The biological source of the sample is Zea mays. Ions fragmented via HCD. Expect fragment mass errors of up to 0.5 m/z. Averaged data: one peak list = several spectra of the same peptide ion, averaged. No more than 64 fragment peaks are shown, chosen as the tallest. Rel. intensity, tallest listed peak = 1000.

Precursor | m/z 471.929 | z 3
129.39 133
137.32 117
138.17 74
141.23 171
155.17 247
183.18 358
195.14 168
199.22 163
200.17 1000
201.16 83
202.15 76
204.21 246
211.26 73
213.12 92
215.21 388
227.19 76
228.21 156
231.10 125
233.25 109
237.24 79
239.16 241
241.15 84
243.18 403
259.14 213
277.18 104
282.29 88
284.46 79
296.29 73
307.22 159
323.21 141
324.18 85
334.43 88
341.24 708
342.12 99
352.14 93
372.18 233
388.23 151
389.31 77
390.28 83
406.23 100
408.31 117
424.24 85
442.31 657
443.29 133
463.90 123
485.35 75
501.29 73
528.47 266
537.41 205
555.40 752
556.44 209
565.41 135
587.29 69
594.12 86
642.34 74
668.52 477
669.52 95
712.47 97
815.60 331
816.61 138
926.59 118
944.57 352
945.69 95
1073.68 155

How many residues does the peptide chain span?
12 amino acid residues.

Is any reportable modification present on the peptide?
The answer is no.

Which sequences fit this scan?
#1 NLLEEFLLTHGK (confidence 99%)

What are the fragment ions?
- 204.21: y2
- 442.31: y4
- 555.40: y5
- 668.52: y6
- 815.60: y7
- 408.31: y7++
- 944.57: y8
- 594.12: y10++
- 228.21: b2
- 926.59: y8-H2O
- 463.90: y8-H2O++
- 211.26: b2-NH3
- 200.17: a2
- 323.21: y3-H2O or b3-H2O
- 341.24: y3 or b3
- 528.47: b9-H2O++ or y9-H2O++
- 1073.68: b9 or y9
- 443.29: y4 iso1
- 556.44: y5 iso1
- 669.52: y6 iso1
- 816.61: y7 iso1
- 945.69: y8 iso1